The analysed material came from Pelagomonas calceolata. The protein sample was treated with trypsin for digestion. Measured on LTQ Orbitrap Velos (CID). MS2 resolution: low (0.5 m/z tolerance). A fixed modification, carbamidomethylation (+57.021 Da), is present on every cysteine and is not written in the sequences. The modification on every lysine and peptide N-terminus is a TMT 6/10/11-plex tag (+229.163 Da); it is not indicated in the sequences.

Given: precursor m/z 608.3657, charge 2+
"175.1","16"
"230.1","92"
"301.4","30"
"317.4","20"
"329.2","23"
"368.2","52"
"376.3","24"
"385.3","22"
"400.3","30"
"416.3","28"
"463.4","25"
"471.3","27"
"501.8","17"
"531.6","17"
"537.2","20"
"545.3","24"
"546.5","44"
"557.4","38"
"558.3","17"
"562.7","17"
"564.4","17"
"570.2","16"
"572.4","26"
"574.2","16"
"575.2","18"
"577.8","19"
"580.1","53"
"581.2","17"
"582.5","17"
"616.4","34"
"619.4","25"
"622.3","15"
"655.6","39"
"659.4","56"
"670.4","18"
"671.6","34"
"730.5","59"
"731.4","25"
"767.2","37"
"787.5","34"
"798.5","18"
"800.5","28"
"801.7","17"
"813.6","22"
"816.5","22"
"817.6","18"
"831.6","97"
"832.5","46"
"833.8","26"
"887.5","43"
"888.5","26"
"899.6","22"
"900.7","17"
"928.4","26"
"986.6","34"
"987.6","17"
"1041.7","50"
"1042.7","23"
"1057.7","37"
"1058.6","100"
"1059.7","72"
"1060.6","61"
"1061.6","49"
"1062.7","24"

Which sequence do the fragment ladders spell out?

The neutral mass is 1214.717 Da for the 2+ precursor at m/z 608.3657.

y series read C-terminus first; origin at water plus a proton (19.018):
y1 175.1: +156.1 = R
y3 385.3: +210.2 = tentatively L/I + P, order unknown
y5 557.4: +172.1 = tentatively A + T, or D + G, order unknown
y6 670.4: +113.0 = L/I
y7 798.5: +128.1 = Q
y8 899.6: +101.1 = T
The whole peptide (MH+) lies 316.1 above the last y ion, matching S with the terminal +229.16

b ladder, starting at 1.007 for a proton, read from the N-terminus:
b1 317.4: +316.4 = S with the terminal +229.16
b3 546.5: +229.1 = tentatively D + N, or Q + T, order unknown
b4 659.4: +112.9 = L/I
b5 730.5: +71.1 = A
b6 831.6: +101.1 = T
b8 1041.7: +210.1 = tentatively L/I + P, order unknown
What is left from the last b ion to MH+ less water: 156.0 = R

From these steps alone: STQLAT<210.1>R. L is written for L/I.

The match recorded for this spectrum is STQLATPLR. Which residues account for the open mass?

PL accounts for the 210.1 gap (calc. 210.137).
Total: 1214.719 Da calculated, 1214.717 Da from the precursor.

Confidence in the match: near certain
Matched peaks:
- 175.1: y1
- 317.4: b1
- 385.3: y3
- 400.3: b2-18
- 546.5: b3
- 557.4: y5
- 558.3: y5 13C
- 659.4: b4
- 670.4: y6
- 730.5: b5
- 731.4: b5 13C
- 798.5: y7
- 813.6: b6-18
- 831.6: b6
- 832.5: b6 13C
- 899.6: y8
- 1041.7: b8
- 1042.7: b8 13C